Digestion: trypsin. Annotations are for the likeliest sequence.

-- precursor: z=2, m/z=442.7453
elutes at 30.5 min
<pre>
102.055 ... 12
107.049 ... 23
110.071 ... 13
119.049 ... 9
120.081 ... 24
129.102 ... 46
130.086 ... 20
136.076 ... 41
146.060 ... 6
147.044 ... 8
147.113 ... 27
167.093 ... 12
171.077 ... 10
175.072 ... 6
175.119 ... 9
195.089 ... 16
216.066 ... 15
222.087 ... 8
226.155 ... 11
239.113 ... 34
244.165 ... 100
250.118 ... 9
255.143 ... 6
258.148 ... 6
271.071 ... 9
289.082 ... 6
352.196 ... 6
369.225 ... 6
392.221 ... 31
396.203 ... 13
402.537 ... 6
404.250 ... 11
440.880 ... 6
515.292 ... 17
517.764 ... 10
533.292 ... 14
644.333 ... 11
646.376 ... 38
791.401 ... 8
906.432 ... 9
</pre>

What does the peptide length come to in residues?
8 residues long.

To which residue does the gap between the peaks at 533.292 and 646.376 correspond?
The residue mass of leucine or isoleucine (L/I) is 113.084, which matches the gap of 113.084.

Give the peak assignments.
- y1, 147.11
- y4, 404.25
- y5, 533.29
- y6, 646.38
- y7^2, 392.22
- b2, 239.11
- b3, 352.20
- y1-H2O, 129.10
- y1-NH3, 130.09
- y5-H2O^2, 258.15
- Imm-E, 102.06
- Imm-H, 110.07

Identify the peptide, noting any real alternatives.
THLESGLK (confidence 99%)

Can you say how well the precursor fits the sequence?
Calculated m/z 442.7454 implies an error of -0.3 ppm.